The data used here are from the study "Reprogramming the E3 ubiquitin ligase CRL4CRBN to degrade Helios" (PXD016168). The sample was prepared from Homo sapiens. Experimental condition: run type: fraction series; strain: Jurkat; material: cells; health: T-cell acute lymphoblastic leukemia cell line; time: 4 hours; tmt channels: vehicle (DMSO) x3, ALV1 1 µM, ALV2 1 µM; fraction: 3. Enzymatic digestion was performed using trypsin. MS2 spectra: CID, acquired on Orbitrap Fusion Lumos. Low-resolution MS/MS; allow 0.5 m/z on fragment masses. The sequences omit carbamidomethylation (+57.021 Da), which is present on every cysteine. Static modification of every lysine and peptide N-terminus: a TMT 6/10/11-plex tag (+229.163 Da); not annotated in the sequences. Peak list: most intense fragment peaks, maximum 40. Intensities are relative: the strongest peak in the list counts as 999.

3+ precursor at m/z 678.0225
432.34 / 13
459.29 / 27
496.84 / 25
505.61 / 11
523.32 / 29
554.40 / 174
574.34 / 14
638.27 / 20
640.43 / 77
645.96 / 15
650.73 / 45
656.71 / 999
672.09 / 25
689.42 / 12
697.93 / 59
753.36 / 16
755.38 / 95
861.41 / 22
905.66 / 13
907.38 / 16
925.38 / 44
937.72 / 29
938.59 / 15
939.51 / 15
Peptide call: KIYEDGDDDM[Oxidation]K
Reliability: very high
Elemental formula: C79[13C]12H145N16[15N]3O30S
Monoisotopic mass: 2031.0439 Da
Explained intensity: 30%
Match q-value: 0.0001
Protein's organism: Homo sapiens
Neutral mass: 2031.046 Da
Peak annotations:
554.40 → b5(2+)
755.38 → b9(2+)
640.43 → b7(2+)
697.93 → b8(2+)
925.38 → y6
523.32 → y2
672.09 → precursor-H2O(3+)
496.84 → b4(2+)
638.27 → y3